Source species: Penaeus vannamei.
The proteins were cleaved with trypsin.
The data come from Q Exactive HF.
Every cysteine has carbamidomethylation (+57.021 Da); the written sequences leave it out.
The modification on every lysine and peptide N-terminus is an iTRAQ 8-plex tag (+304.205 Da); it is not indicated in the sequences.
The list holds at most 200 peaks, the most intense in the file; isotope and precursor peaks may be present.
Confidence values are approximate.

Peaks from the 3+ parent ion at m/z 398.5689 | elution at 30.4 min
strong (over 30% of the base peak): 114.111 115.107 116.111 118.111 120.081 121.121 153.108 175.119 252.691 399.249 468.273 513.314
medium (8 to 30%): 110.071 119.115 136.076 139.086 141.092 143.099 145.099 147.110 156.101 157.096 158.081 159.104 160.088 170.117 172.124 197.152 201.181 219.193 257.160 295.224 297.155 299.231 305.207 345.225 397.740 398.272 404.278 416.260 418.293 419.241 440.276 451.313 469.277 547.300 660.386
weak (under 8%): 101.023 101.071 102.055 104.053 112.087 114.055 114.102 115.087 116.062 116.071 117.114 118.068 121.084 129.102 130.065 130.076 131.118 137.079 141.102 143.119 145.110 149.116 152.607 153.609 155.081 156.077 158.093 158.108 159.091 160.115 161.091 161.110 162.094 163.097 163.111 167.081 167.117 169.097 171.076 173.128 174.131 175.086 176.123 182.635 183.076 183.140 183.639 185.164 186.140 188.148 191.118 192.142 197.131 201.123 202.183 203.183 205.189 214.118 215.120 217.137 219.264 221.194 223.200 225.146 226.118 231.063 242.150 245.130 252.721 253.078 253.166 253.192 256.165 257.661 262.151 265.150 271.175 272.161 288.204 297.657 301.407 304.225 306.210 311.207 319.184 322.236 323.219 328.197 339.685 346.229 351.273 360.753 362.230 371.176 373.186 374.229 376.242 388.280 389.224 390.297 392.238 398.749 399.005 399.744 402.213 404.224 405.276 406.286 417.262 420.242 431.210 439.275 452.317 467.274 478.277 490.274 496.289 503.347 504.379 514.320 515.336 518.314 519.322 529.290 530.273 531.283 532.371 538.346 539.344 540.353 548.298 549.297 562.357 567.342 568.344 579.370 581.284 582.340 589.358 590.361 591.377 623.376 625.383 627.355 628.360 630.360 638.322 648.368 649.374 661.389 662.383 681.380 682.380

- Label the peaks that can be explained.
  * 468.273 = b1
* 114.111 = tag reporter
* 116.111 = tag reporter
* 115.107 = tag reporter
* 121.121 = tag reporter
* 118.111 = tag reporter
* 175.119 = y1
* 513.314 = y5
* 119.115 = tag reporter
* 136.076 = imm. Y
* 257.160 = y5 2+
* 440.276 = a1
* 416.260 = y4
* 345.225 = y3
* 469.277 = b1 M+1
* 514.320 = y5 M+1
* 567.342 = b2
* 681.380 = b3
* 158.093 = y1-NH3
* 242.150 = internal AGI
* 271.175 = y2-NH3
* 627.355 = y6
* 288.204 = y2
* 112.087 = imm. R-NH3
* 539.344 = a2
* 226.118 = internal PAG
* 117.114 = tag reporter
* 496.289 = y5-NH3
* 257.661 = y5 2+ M+1
* 114.102 = tag reporter
* 568.344 = b2 M+1
* 628.360 = y6 M+1
* 328.197 = y3-NH3
* 346.229 = y3 M+1
* 682.380 = b3 M+1
* 176.123 = y1 M+1
* 417.262 = y4 M+1
* 137.079 = imm. Y M+1

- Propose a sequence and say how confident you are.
  YVNPAGIR [99%]

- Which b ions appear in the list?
  b1, b2 and b3.

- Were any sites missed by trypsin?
  Count: 0.

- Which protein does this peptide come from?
  protein-glutamine gamma-glutamyltransferase (A8QL63), residues 377 to 384; number of other genes with the same peptide: 1.